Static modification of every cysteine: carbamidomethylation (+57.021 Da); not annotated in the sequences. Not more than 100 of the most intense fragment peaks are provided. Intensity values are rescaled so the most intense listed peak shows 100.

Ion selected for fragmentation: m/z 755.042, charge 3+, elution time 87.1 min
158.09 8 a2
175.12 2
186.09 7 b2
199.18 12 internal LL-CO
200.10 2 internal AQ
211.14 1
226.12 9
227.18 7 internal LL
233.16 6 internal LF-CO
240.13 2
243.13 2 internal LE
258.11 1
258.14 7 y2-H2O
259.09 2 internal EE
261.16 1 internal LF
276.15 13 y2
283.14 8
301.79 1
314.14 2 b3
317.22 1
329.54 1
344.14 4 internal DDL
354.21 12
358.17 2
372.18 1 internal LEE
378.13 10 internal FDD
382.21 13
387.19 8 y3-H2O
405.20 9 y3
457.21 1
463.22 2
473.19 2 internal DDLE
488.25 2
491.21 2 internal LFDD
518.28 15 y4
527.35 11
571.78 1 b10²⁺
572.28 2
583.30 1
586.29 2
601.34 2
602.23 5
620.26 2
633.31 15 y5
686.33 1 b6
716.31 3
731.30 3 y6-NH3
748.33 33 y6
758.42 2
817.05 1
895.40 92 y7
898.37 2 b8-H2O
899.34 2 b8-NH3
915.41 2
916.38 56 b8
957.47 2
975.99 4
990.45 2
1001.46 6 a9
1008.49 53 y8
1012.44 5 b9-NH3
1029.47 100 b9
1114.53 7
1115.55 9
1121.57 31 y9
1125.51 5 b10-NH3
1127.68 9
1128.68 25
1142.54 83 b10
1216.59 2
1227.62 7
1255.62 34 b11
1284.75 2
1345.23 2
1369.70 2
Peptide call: NAQSERDDLLLLFDDLEEK [almost certain]
Chemical formula: C97H155N25O37
Bond coverage: 13 of 18
Measured neutral mass: 2262.104 Da
Residues whose order the peaks leave open: N1-A2, S4-R6, E18-K19

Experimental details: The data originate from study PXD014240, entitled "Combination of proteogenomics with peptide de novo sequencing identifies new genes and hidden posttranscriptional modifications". Sample organism: Sordaria macrospora. The sample: strain: R19027 (wild type); genotype: wild type; genome: PRJNA391581; material: mycelium; time: 7 days; medium: BMM liquid medium; method: trypsin digestion, pH 8. The protease used was trypsin.